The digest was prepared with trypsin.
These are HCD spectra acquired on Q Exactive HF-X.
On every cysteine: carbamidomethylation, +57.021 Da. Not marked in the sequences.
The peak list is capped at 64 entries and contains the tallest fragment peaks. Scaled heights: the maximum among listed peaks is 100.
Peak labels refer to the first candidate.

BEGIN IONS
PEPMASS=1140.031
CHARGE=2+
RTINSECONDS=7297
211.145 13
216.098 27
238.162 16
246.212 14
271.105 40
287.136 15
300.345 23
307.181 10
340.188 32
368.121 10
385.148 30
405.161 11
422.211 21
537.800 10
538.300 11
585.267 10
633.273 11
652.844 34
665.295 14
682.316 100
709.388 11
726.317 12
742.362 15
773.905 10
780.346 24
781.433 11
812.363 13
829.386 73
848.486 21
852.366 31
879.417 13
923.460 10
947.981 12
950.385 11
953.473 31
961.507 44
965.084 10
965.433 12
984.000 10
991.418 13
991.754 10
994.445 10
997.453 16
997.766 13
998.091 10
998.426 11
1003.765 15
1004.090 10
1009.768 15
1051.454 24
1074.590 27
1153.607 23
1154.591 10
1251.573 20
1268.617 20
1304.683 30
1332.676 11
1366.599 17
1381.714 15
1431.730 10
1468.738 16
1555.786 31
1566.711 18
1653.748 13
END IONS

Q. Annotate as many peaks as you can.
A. internal PLE at 340.188; y9-H3PO4 at 953.473; y15-H3PO4 at 1555.786; b2 at 216.098; y6 at 780.346; y9 at 1051.454; y11-H3PO4 at 1153.607; y4-H3PO4 at 422.211; y11 at 1251.573; b13-NH3 at 1268.617; y14 at 1566.711; y12 at 1366.599; y2 at 238.162; y14-H3PO4 at 1468.738; b3 at 287.136; y13-H3PO4 at 1381.714; y15 at 1653.748; y7 at 879.417; y18-H3PO4^2 at 947.981; y5 at 633.273; y3 at 405.161; y7-H3PO4 at 781.433; y8 at 994.445; y3-H3PO4 at 307.181

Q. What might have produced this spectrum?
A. SQAPLESSLDSLGDVFLDS(ph)GR(+6), probability 99%

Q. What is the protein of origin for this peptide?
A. Nuclear mitotic apparatus protein 1 (NUMA1, Q14980), residues 1782 to 1802.

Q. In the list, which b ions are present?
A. b2 and b3.